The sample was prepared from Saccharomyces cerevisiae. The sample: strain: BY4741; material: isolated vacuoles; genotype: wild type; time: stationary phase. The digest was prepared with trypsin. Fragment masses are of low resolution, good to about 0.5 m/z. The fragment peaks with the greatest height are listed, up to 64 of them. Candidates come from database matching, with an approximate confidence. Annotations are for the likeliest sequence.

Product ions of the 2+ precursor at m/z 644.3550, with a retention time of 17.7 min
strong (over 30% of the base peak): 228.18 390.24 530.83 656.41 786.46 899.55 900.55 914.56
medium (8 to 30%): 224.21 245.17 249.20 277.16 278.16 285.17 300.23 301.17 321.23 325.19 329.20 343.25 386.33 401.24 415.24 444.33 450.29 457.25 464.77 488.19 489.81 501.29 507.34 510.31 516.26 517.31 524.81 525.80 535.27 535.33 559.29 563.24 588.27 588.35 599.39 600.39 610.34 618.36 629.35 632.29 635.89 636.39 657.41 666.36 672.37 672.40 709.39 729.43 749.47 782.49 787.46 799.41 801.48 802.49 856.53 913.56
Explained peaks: {"y5": 599.39, "y6": 656.41, "y8": 856.53, "y9": 913.56, "y10²⁺": 530.83, "b2": 228.18, "b6": 632.29, "b8": 786.46, "b9": 914.56, "b4-NH3": 415.24, "b5-H2O": 501.29, "b7-NH3": 672.40, "y6 iso1": 657.41, "b8 iso1": 787.46}
Suggested sequence: LNFGSIGPQLNK (prob. 0.99)
Intensity explained: 29%; Cleavages seen: 7 of 11; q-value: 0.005; Protein match: Vacuolar protein sorting-associated protein 33 (VPS33, P20795); Position in protein: 332-343; Protein's organism: Saccharomyces cerevisiae